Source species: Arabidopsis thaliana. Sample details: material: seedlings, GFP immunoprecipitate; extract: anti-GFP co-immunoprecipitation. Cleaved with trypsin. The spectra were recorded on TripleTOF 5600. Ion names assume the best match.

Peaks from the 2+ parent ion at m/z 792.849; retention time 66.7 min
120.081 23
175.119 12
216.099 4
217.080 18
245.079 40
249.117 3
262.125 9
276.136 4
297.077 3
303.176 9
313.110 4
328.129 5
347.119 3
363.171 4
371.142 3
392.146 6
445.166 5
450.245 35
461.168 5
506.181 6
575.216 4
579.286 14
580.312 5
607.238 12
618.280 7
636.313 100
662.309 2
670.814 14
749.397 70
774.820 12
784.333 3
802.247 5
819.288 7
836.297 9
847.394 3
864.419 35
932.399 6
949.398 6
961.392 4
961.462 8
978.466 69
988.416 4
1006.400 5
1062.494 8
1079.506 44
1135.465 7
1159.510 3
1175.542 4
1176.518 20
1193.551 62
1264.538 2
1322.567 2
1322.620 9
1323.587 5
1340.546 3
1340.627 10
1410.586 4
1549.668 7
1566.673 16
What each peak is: 175.119 (y1) | 303.176 (y2) | 450.245 (y3) | 579.286 (y4) | 636.313 (y5) | 749.397 (y6) | 864.419 (y7) | 978.466 (y8) | 1079.506 (y9) | 1193.551 (y10) | 1340.627 (y11) | 670.814 (y11 2+) | 245.079 (b2) | 392.146 (b3) | 506.181 (b4) | 607.238 (b5) | 836.297 (b7) | 949.398 (b8) | 1006.400 (b9) | 1135.465 (b10) | 1410.586 (b12) | 847.394 (y7-NH3) | 1062.494 (y9-NH3) | 1175.542 (y10-H2O) | 1176.518 (y10-NH3) | 1322.620 (y11-H2O) | 1323.587 (y11-NH3) | 662.309 (y11-NH3 2+) | 819.288 (b7-NH3) | 988.416 (b9-H2O) | 217.080 (a2) | 784.333 (precursor-NH3 2+) | 216.099 (int NT) | 276.136 (int FQ) | 445.166 (int NTND) | 120.081 (F immonium)
Putative peptide: DEFNTNDLGEFQR, probability 99%
PTMs: none
Intensity explained: 85%
Bonds covered: 11 of 12